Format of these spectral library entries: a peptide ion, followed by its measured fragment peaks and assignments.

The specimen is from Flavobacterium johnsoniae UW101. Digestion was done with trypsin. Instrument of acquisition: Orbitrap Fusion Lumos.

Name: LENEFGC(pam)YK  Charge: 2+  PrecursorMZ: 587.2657
120.080 10.1 (Imm-F)
129.102 12.5 (y1-H2O)
130.086 5.9 (y1-NH3)
136.075 5.6 (Imm-Y)
147.058 6.1
147.113 17.8 (y1)
173.128 5.2
178.209 4.9
197.129 5.2
199.180 15.0
215.139 96.4 (a2)
216.097 8.3 (int. EN-CO)
226.082 11.7 (int. EN-H2O)
227.175 9.1
234.145 17.1
243.134 51.8 (b2)
244.093 20.2 (int. EN)
290.115 7.1
296.088 3.9
310.176 20.4 (y2)
314.098 6.3
355.124 9.7 (int. ENE-H2O)
357.177 10.0 (b3)
365.109 9.5
373.135 4.0 (int. ENE)
379.143 11.7 (int. FGC(pam))
383.120 12.4
444.281 19.8
448.185 4.2 (int. NEFG)
457.172 5.9
484.223 13.3 (y3)
486.218 5.0 (b4)
496.206 5.8
514.213 5.3
541.244 62.0 (y4)
558.322 8.4
570.287 6.6
579.293 38.6
645.356 31.2
688.311 64.3 (y5)
699.329 3.8
714.304 16.2
758.438 16.1
761.267 4.4
799.347 6.8 (y6-H2O)
812.419 5.1
817.353 28.1 (y6)
827.335 6.3
832.301 11.3
845.471 15.5
858.471 4.2
895.372 4.1
914.370 21.8 (y7-NH3)
924.443 5.4
931.395 100.0 (y7)
932.502 6.3
945.380 11.8
976.473 4.7
1025.408 4.8
1042.424 10.2 (y8-H2O)
1043.416 15.6 (y8-NH3)
1047.530 7.9
1060.440 32.1 (y8)
1071.406 6.6
Probability correct: 0.90

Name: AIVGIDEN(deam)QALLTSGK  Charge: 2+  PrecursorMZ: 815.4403
143.117 7.1
144.979 5.2
150.052 5.0
157.097 8.4 (int. VG)
157.133 90.2 (a2)
162.566 5.5
173.405 7.0
175.206 5.3
178.015 6.6
185.128 100.0 (b2)
204.134 16.5 (y2)
242.150 7.4
270.181 8.8 (int. IVG)
273.762 6.5
284.197 13.2 (b3)
291.167 28.3 (y3)
298.176 12.1
303.563 6.1
313.224 15.4 (a4)
341.219 42.6 (b4)
348.756 6.2
370.185 6.4
385.209 8.5 (int. VGID)
392.214 48.3 (y4)
398.320 6.6
487.287 7.4 (y5-H2O)
505.299 47.6 (y5)
526.881 7.7
559.200 10.7
618.384 21.3 (y6)
672.283 10.5
689.417 20.8 (y7)
800.451 9.1 (y8-NH3)
817.483 14.8 (y8)
898.457 7.1
931.513 10.3
932.505 22.7 (y9)
941.469 7.0 (b9)
970.737 7.2
1010.966 7.8
1060.568 10.7
1061.549 16.6 (y10)
1158.564 13.3 (y11-H2O)
1175.587 16.2
1176.578 79.8 (y11)
1200.091 7.7
1276.519 8.8
1289.670 13.2 (y12)
1345.693 12.9
1346.684 45.3 (y13)
Probability correct: 0.98